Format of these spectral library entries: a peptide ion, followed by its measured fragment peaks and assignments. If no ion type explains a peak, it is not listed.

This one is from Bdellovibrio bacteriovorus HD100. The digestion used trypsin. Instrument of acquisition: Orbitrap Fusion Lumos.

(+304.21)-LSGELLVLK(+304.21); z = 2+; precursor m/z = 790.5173
  305.214 181 intact tag
  418.296 114 b1
  451.320 999 y1
  562.351 689 b3
  564.404 396 y2
  663.469 80 y3
  691.392 114 b4
  804.479 185 b5
  917.561 215 b6
  1016.627 182 b7
  1162.728 88 y8
Chance of being right: 95%

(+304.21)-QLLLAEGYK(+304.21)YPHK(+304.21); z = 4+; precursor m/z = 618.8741
  294.692 289 y2++
  305.213 471 intact tag
  343.219 281 y3++
  433.272 502 b1
  451.319 987 y1
  546.356 898 b2
  588.377 363 y2
  640.902 161 y5++
  653.393 243 internal GYK(+304.21)
  659.438 911 b3
  685.429 999 y3
  750.942 276 y7++
  772.527 285 b4
  812.995 343 b9++
  843.562 186 b5
  850.984 219 y9++
  894.525 159 b10++
  907.523 158 y10++
  972.602 150 b6
Chance of being right: 99%

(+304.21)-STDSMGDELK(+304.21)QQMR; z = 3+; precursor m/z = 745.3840
  305.214 398 intact tag
  392.246 219 b1
  434.217 207 y3
  554.333 353 y6++
  608.320 877 b3
  618.854 999 y7++
  695.354 443 b4
  739.382 239 precursor-H2O+++
  813.916 659 y11++
  826.389 210 b5
  836.938 394 b10++
  998.443 512 b7
  1127.487 260 b8
  1408.746 282 y9
Chance of being right: 99%